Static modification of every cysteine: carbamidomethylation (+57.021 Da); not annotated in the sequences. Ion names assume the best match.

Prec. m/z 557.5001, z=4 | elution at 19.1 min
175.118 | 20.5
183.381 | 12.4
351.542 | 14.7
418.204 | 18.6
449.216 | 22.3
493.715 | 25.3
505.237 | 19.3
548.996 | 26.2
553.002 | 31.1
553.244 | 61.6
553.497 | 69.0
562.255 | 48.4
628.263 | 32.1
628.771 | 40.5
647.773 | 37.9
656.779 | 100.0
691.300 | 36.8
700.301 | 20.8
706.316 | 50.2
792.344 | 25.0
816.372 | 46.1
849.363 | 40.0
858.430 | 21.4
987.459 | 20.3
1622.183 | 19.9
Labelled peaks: 175.118 = y1, 418.204 = y4, 505.237 = y5, 562.255 = y6, 691.300 = y7, 792.344 = y8, 849.363 = y9, 493.715 = y10 2+, 628.263 = y13 2+, 656.779 = y14 2+, 706.316 = y15 2+, 700.301 = y21 3+, 816.372 = b7, 647.773 = y14-H2O 2+, 449.216 = b8-H2O 2+, 553.002 = precursor-H2O 4+, 553.244 = precursor-NH3 4+, 553.497 = precursor-NH3 4+ isotope
Possible peptides:
#1 KEDEEGKVGPGN[Deamidated]HGTEGSGGER (0.95)
PTMs: deamidation on N12; Elemental formula: C88H139N29O39; Calculated monoisotopic mass: 2225.9785 Da; Explained intensity: 82%; Bond coverage: 12 of 21; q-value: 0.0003; Protein match: Translocation protein SEC62 (SEC62, Q99442); Location: 318-339; Taxon: Homo sapiens; Measured neutral mass: 2225.971 Da; Residues the ladder does not order: E2-K7, P10-N12, G19-E21

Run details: Material from Homo sapiens was analysed. Sample details: material: retinal pigment epithelium, organelle-enriched fraction; clinical group: no AMD (Minnesota Grading System stage 1). Protease used: trypsin. Note that the instrument was Orbitrap Fusion Lumos.